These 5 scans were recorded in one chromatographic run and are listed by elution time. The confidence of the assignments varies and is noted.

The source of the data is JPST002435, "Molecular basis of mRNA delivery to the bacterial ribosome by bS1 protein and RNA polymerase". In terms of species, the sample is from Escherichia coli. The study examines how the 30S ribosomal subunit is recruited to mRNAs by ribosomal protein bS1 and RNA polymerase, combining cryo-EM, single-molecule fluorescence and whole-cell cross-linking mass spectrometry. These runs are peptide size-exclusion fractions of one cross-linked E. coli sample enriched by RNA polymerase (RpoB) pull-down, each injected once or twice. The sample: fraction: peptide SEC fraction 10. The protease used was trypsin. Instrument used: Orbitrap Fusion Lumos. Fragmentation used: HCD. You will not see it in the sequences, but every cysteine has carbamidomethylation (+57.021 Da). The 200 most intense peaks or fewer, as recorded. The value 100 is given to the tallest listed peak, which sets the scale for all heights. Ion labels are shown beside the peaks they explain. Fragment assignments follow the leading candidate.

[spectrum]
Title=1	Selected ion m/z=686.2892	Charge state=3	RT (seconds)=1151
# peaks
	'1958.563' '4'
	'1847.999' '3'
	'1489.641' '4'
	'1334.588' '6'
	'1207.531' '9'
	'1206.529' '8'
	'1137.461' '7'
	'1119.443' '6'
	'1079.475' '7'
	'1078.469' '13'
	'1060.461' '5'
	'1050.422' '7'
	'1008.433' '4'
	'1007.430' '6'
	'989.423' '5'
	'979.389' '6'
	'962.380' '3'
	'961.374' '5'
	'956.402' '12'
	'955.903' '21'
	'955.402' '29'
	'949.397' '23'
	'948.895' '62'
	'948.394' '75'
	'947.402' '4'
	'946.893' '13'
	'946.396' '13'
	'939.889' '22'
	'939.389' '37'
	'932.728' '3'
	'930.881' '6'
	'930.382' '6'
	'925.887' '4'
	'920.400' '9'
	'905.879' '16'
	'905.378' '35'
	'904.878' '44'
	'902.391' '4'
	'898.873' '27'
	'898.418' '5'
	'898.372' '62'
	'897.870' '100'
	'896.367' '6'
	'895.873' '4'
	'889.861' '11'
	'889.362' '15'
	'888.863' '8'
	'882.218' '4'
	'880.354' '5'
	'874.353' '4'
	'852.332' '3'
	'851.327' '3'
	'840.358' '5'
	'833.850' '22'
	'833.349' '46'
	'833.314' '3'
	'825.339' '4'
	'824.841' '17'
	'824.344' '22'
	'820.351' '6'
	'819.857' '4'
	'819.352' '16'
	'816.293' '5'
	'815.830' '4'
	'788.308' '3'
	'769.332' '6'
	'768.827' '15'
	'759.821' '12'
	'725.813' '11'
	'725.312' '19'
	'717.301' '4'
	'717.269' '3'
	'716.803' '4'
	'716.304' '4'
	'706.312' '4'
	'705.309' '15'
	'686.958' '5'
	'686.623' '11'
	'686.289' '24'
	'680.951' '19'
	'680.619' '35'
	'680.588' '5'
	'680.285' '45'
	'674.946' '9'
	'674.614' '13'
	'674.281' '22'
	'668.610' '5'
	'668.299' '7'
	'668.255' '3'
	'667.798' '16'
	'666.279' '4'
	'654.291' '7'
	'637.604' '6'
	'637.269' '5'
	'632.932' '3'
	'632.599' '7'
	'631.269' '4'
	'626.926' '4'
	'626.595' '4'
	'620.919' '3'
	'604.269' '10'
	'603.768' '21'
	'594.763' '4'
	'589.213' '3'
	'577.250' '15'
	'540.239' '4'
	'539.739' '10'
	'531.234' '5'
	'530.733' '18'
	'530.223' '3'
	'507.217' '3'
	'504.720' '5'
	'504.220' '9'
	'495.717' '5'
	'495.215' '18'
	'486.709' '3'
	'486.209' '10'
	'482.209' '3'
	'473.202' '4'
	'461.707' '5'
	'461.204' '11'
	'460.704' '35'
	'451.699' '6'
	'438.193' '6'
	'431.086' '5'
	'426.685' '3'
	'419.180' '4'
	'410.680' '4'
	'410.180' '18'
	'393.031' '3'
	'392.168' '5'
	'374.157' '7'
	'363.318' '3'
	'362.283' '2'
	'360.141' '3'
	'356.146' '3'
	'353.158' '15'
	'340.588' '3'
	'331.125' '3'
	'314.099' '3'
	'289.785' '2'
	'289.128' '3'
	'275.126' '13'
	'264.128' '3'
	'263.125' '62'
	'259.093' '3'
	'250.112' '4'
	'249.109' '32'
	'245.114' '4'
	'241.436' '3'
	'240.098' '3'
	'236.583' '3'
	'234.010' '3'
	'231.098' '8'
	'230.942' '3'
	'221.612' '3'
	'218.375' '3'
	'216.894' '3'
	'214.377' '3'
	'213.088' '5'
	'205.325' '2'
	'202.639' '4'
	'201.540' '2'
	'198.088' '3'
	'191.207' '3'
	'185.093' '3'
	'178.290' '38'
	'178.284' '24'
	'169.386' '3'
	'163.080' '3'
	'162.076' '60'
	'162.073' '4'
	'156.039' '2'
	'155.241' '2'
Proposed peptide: unknown

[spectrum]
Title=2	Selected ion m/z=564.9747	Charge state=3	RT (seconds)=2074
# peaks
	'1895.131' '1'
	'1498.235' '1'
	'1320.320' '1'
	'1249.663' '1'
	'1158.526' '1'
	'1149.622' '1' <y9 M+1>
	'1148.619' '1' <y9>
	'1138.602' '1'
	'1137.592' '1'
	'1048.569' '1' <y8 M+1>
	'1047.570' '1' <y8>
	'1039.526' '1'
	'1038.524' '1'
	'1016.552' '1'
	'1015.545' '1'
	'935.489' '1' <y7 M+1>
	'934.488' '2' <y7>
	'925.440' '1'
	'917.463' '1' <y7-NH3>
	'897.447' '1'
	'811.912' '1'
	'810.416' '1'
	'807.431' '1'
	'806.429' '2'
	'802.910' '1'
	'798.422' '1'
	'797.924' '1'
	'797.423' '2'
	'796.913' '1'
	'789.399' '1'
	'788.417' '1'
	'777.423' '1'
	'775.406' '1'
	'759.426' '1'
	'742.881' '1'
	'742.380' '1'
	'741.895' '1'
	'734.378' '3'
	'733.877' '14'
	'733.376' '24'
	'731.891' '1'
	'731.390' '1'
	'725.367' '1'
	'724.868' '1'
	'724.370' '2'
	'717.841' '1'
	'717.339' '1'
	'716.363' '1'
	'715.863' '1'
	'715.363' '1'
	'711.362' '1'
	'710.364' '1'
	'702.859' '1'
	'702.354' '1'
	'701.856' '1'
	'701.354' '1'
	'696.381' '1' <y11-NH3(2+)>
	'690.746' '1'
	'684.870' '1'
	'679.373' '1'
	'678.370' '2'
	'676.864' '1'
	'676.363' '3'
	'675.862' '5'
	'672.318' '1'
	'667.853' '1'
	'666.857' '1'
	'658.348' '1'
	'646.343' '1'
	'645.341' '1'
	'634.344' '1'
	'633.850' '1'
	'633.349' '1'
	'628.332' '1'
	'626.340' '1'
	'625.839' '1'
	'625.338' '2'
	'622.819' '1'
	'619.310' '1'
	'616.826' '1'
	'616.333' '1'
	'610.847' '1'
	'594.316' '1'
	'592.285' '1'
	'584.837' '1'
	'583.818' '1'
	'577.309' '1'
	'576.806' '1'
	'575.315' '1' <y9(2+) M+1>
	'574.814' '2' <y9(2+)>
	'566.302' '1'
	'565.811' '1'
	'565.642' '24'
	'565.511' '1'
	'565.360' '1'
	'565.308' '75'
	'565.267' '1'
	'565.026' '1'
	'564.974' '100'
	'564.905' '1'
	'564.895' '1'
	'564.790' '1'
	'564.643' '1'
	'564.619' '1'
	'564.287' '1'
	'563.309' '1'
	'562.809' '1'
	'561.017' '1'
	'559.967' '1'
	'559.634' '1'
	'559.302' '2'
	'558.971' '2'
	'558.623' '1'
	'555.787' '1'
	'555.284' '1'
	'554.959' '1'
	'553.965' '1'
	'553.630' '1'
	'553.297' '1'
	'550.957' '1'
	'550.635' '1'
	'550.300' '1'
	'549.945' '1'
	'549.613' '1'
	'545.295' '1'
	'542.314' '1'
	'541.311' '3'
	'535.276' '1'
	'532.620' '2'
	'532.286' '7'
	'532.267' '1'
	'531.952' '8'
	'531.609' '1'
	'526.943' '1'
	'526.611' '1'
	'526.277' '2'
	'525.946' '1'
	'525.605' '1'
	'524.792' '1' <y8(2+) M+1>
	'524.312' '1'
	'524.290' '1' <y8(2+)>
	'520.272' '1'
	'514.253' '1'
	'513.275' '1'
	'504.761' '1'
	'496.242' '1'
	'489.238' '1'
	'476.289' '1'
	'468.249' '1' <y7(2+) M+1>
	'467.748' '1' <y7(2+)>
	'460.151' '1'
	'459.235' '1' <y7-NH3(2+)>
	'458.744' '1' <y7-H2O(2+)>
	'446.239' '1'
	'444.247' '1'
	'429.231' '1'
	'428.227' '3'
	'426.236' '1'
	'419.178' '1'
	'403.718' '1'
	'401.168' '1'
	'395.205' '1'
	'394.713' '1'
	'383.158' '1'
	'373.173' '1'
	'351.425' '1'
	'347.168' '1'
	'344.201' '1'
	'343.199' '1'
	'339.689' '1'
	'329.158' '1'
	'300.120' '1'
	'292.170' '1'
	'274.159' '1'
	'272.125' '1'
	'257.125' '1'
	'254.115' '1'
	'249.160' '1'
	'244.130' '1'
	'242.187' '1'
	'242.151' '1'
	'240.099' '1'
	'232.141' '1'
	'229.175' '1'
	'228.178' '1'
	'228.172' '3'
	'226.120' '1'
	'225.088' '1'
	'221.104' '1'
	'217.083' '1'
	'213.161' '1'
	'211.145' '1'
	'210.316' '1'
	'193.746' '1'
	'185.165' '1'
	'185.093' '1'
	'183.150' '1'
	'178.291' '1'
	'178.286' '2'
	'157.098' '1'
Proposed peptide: GQVLFTIDQPRYQK
Match probability: 30%

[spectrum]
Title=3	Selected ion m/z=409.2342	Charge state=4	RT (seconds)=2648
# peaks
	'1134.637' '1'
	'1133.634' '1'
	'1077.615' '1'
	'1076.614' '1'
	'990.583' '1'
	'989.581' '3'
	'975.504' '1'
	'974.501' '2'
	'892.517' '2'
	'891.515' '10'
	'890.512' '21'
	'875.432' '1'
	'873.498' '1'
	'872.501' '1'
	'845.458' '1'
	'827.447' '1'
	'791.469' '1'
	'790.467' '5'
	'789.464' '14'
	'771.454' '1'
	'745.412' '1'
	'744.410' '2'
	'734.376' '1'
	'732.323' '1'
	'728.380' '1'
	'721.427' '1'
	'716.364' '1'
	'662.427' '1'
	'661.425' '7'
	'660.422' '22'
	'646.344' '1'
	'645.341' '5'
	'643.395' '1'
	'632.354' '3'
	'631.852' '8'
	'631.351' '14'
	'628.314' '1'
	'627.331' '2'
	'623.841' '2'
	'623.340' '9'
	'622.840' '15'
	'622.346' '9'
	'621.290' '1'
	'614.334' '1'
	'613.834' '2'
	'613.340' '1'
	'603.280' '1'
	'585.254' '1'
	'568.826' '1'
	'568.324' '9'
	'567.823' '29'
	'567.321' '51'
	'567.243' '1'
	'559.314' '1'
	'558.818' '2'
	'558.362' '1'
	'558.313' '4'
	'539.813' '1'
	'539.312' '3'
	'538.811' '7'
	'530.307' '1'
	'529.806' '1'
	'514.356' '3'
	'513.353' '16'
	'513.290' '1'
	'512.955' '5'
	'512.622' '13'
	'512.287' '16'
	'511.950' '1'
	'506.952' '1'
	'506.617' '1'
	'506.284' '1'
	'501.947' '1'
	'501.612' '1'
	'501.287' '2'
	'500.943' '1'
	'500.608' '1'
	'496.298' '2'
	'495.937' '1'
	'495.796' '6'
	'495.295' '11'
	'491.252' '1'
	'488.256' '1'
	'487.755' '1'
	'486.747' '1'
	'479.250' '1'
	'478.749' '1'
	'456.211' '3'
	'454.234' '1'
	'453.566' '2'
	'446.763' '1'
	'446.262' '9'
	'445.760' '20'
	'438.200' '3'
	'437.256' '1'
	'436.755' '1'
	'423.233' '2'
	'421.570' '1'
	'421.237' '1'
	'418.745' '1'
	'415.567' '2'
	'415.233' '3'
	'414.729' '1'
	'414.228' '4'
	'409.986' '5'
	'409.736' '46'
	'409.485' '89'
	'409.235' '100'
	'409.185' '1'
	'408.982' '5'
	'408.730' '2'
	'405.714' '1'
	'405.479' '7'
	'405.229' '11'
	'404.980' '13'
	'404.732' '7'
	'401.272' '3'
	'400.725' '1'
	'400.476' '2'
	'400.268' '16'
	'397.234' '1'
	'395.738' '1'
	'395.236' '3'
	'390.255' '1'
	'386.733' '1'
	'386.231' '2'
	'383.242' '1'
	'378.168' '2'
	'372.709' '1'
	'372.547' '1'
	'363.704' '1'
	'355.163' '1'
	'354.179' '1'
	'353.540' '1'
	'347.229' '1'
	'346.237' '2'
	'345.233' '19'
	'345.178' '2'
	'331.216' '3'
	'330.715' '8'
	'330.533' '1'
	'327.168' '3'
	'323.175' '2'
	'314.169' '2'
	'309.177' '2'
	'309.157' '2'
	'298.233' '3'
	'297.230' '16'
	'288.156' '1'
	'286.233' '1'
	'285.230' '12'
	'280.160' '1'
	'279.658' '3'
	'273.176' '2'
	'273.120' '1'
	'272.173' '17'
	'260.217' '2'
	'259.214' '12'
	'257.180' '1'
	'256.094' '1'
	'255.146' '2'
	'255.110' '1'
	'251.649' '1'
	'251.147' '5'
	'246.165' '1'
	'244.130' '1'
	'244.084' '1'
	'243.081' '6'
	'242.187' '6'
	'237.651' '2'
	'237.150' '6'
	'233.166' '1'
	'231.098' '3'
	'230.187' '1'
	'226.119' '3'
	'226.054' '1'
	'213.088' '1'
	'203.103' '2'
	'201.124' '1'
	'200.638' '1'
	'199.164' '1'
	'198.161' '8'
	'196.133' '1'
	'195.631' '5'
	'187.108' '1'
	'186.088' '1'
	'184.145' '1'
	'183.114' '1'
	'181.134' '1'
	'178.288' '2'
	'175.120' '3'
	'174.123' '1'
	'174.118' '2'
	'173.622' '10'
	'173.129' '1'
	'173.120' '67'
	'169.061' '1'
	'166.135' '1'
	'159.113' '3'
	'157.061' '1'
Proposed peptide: no confident match

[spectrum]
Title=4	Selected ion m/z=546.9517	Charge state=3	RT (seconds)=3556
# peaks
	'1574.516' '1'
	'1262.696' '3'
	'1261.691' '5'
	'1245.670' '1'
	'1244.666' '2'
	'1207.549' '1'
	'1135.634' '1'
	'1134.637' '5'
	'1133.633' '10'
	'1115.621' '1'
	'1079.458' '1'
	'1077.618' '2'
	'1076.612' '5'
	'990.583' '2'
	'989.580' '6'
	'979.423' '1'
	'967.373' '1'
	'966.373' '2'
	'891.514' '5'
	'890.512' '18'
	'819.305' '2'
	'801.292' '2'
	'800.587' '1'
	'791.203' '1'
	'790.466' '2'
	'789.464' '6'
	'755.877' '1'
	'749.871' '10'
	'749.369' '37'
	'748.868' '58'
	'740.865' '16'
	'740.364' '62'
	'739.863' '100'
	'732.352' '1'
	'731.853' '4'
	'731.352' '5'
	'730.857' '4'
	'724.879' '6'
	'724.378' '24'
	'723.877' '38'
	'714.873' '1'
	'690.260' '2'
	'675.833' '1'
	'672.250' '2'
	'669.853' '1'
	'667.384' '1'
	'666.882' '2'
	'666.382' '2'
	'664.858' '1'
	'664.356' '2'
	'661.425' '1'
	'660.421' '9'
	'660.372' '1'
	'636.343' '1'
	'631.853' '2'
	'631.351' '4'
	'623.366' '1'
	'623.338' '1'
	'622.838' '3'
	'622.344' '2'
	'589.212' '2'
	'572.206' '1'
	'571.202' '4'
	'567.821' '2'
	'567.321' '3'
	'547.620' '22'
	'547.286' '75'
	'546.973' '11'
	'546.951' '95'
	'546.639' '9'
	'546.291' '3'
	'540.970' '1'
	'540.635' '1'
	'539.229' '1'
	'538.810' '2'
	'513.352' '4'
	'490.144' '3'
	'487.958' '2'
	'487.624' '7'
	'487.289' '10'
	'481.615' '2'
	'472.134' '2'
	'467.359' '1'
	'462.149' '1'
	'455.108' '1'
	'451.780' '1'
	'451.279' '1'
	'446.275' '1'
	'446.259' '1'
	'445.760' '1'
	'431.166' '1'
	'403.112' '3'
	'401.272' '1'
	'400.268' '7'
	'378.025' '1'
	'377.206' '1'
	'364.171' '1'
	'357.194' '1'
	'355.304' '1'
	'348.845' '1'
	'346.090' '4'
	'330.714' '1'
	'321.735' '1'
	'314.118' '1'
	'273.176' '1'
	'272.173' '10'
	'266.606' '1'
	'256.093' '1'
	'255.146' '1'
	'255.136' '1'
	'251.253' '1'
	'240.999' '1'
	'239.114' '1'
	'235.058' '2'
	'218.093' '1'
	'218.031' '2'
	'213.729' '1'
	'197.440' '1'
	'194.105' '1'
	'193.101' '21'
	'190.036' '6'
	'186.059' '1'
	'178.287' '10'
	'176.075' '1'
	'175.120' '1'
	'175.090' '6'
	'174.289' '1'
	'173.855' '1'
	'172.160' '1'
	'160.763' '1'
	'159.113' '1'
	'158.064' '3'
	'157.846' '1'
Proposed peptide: none found

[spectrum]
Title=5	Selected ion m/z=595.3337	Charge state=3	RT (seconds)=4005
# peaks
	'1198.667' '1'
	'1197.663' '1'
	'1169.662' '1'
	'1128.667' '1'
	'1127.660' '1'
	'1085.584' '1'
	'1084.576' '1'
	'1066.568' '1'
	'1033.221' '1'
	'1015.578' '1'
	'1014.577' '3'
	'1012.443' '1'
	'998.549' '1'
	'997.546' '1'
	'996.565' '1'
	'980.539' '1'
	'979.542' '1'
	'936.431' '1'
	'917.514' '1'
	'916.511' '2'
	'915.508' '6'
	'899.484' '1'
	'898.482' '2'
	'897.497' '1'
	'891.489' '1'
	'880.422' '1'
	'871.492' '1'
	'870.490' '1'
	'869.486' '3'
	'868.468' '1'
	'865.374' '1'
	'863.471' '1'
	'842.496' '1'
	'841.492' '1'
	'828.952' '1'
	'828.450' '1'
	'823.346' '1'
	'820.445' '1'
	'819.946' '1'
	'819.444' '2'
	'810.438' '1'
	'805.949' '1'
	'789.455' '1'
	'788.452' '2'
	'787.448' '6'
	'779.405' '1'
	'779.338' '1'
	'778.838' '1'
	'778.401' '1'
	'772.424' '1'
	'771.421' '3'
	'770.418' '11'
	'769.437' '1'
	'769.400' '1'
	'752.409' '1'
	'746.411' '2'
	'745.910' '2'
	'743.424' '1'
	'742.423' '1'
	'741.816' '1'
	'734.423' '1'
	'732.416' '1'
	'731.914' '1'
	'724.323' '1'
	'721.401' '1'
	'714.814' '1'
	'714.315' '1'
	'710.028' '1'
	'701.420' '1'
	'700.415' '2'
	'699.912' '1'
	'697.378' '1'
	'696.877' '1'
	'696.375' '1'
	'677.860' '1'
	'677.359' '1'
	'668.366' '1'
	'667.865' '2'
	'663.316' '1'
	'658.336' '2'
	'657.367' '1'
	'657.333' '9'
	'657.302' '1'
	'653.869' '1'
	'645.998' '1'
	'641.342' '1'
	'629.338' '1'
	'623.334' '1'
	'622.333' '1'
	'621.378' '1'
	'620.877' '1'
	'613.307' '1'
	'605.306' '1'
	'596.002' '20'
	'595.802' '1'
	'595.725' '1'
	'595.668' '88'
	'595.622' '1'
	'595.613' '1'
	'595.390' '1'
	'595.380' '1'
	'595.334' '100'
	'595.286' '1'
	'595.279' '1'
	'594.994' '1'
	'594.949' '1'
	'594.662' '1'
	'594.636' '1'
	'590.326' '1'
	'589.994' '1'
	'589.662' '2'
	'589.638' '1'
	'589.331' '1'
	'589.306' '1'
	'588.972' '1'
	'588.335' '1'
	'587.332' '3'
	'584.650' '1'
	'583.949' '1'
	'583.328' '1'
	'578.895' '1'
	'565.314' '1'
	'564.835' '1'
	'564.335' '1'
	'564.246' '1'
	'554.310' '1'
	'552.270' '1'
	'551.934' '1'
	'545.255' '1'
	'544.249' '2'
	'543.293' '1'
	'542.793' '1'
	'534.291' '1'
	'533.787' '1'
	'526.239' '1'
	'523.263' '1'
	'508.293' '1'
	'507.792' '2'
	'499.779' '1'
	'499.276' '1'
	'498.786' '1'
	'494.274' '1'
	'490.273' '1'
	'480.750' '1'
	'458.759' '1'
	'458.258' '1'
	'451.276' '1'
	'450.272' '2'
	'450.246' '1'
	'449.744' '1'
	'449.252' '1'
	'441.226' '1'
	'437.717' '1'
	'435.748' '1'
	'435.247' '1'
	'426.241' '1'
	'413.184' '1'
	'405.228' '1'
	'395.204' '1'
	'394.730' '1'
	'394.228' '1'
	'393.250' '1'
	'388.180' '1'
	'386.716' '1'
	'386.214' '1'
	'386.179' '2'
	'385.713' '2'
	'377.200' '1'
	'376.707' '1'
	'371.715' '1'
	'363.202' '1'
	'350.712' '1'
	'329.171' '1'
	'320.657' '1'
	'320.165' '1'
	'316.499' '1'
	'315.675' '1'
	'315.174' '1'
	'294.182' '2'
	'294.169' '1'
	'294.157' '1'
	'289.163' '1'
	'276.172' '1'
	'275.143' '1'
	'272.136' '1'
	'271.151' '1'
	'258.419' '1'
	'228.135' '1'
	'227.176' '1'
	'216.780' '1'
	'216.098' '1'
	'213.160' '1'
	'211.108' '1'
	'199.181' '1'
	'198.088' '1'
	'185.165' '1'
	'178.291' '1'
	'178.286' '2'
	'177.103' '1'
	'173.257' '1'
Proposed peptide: unknown